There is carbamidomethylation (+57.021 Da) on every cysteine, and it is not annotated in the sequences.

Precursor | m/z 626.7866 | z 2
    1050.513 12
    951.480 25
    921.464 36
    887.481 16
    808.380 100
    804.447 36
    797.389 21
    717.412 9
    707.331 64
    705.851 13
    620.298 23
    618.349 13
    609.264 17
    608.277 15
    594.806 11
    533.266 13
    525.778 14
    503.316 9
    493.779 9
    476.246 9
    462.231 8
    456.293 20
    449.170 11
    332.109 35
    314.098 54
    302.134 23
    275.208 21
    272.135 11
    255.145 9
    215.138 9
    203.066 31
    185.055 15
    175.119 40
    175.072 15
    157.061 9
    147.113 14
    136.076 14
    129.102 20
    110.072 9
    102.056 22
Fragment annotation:
y8	808.380
y7	707.331
b3-H2O	314.098
y1	175.119
y9	921.464
b3	332.109
b2	203.066
y6	620.298
imm(E)	102.056
a2	175.072
b2-H2O	185.055
y5	533.266
y10	1050.513
y2-H2O	272.135
internal-LT	215.138
y4	462.231
Sequence: DSELTSSATADR, high, 99%
Formula: C48H81N15O24; Theoretical neutral mass: 1251.5579 Da; Mass error: +0.6 ppm; Residues the ladder does not order: D1-S2, T9-D11

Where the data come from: The peptides come from proteins digested with trypsin. Fragmentation by HCD.